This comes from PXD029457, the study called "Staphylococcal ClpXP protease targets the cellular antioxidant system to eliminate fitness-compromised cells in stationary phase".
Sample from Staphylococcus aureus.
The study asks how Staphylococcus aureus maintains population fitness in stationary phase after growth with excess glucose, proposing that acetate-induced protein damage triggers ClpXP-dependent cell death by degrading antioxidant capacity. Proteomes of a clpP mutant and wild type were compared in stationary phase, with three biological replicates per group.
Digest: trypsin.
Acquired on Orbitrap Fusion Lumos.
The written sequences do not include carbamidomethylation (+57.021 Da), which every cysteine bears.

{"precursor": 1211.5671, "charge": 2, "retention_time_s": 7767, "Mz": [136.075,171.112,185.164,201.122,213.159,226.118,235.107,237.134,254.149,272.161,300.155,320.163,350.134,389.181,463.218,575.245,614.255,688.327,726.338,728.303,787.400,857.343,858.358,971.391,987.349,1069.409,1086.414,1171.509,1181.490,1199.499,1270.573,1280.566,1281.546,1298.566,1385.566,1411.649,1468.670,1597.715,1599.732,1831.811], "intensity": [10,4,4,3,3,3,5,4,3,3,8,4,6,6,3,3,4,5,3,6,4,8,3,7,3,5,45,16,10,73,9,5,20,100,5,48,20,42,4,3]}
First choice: VHDDFNENDLVLGEYAATVIGM [0.99]
Mods: none
Explained intensity: 92%
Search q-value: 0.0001
Source protein: Global transcriptional regulator CodY (codY, P63843)
Residues: 131-152
Protein's organism: Staphylococcus aureus
Neutral mass: 2421.120 Da
Order not fixed by the main ion series: V1-H2, D3-F5, Y15-A16, A17-V19, I20-M22
Ion assignments:
1298.566 → b11
1199.499 → b10
1411.649 → b12
1086.414 → b9
1597.715 → b14
1281.546 → b11-NH3
1468.670 → b13
1171.509 → a10
1181.490 → b10-H2O
136.075 → immonium Y
1270.573 → a11
857.343 → b7
300.155 → internal LGE
971.391 → b8
350.134 → internal GEY
728.303 → b6
1280.566 → b11-H2O
235.107 → internal YA
614.255 → b5
171.112 → internal LG
185.164 → internal LV-CO
237.134 → b2
320.163 → y3
213.159 → internal LV
1831.811 → b16
254.149 → internal ATV-H2O
201.122 → internal TV
463.218 → internal LGEY
272.161 → internal ATV